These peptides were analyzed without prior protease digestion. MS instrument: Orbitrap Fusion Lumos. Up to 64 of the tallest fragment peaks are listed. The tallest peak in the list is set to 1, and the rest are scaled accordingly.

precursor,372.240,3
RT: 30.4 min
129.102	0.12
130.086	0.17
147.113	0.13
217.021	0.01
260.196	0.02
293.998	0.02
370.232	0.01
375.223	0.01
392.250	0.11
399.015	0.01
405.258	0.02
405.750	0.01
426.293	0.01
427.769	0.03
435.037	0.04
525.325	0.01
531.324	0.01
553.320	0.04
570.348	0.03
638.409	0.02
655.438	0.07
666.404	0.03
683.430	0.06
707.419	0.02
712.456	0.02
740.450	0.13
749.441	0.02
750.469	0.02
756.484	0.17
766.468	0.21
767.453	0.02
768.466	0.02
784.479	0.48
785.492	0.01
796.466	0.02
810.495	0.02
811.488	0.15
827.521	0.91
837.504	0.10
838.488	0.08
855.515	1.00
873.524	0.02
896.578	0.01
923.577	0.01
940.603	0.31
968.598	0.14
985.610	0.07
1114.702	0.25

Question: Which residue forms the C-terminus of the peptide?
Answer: K = lysine.

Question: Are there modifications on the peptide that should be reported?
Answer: No, none.

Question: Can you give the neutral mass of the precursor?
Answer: Applying (m/z − 1.00728) × 3 yields 1113.698 Da.

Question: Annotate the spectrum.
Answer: y1-H2O 129.102, y1-NH3 130.086, y1 147.113, y2 260.196, b3 426.293, b5-NH3 553.320, b5 570.348, a6 655.438, b6-NH3 666.404, b6 683.430, a7 756.484, b7-H2O 766.468, b7-NH3 767.453, b7 784.479, a8 827.521, b8-H2O 837.504, b8-NH3 838.488, b8 855.515, a9 940.603, b9 968.598, prec 1114.702

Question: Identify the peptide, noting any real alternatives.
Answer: RLRGSLTAIK, probability 99%